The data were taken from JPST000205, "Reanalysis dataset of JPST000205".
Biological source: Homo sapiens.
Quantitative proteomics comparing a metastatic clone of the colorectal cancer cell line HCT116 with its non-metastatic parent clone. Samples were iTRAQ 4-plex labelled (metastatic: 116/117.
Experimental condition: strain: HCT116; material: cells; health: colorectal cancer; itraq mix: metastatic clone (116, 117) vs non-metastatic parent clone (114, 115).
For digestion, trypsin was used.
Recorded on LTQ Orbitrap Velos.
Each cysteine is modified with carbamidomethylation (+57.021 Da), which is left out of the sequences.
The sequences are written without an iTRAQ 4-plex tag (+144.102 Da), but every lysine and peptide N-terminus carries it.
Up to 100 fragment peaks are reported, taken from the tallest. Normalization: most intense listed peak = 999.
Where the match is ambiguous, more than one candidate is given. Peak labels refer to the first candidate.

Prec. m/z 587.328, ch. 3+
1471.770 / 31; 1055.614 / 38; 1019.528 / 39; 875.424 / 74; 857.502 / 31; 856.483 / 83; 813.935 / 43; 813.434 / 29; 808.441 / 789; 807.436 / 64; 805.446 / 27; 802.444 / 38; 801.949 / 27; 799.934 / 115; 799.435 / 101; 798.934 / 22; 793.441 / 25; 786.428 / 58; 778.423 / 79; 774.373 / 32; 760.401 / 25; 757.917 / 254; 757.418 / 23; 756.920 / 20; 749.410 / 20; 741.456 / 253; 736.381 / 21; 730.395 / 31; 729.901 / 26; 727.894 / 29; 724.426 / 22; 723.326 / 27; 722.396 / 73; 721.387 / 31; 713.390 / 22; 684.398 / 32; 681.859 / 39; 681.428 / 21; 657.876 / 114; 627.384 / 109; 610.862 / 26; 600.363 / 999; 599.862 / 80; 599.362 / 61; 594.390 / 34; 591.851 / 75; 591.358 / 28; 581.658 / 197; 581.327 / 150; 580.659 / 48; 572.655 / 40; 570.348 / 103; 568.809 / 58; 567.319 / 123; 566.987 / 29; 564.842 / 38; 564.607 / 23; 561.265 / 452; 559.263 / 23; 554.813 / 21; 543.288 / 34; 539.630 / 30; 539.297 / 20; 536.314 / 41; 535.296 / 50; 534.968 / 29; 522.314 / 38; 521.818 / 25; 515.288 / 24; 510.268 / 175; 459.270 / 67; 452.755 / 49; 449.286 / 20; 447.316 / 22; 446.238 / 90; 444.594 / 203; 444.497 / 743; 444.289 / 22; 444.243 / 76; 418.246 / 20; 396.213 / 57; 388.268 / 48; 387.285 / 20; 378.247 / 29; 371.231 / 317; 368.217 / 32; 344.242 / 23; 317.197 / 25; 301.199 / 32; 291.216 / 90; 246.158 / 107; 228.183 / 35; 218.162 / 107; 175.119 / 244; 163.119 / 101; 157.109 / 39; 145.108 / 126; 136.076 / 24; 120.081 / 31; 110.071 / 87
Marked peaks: y1+ (175.119); y2+ (447.316); y3+ (594.390); y4+ (741.456); y4++ (371.231); y5+ (856.483); y6++ (564.842); y7++ (600.363); y8++ (657.876); y9++ (722.396); y10++ (757.917); b1+ (246.158); b2+ (317.197); b3+ (446.238); b4+ (561.265); b6++ (452.755); b7+ (1019.528); b7++ (510.268); b10++ (793.441); y1-H2O+ (157.109); y4-NH3+ (724.426); y7-H2O++ (591.358); y7-NH3++ (591.851); y9-H2O++ (713.390); y10-NH3++ (749.410); b6-NH3++ (444.243); a1+ (218.162); a3+ (418.246); p-H2O+++ (581.327); p-NH3+++ (581.658); internal-AK (344.242); internal-DAK (459.270); internal-KDF (535.296); imm F (120.081); intact tag (145.108)
Best candidate: TAEDAKDFFKR
ID confidence: almost certain
Intensity explained: 50%; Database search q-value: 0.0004; Protein match: Prefoldin subunit 5 (PFDN5, Q99471); Organism: Homo sapiens; Measured neutral mass: 1758.962 Da; Order not fixed by the main ion series: none